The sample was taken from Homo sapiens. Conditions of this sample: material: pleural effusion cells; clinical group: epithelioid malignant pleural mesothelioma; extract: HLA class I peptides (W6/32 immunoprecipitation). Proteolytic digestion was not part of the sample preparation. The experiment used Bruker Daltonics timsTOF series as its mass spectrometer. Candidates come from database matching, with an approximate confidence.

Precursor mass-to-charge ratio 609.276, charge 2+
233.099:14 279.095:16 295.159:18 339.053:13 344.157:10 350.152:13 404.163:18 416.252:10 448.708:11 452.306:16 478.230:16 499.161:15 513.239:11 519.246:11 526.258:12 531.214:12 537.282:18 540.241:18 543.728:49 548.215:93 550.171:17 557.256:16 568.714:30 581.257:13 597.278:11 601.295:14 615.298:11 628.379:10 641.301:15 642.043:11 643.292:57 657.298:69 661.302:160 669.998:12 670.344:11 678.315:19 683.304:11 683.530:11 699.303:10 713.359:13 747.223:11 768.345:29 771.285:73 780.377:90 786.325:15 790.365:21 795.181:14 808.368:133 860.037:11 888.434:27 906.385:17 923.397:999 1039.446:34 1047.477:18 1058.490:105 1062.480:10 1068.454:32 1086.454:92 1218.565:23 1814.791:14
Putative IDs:
1. HEHGSLFDYL [99%]
PTMs: none
Formula: C56H76N14O17
Intensity explained: 68%
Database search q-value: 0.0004
Precursor neutral mass: 1216.537 Da
Peaks accounted for: 923.397 b8, 661.302 b6, 808.368 b7, 548.215 b5, 1086.454 b9, 780.377 a7, 643.292 b6-H2O, 543.728 b9 2+, 1068.454 b9-H2O, 790.365 b7-H2O, 295.159 y2, 404.163 b3, 279.095 internal-DY, 557.256 y4, 670.344 y5, 1062.480 y9-H2O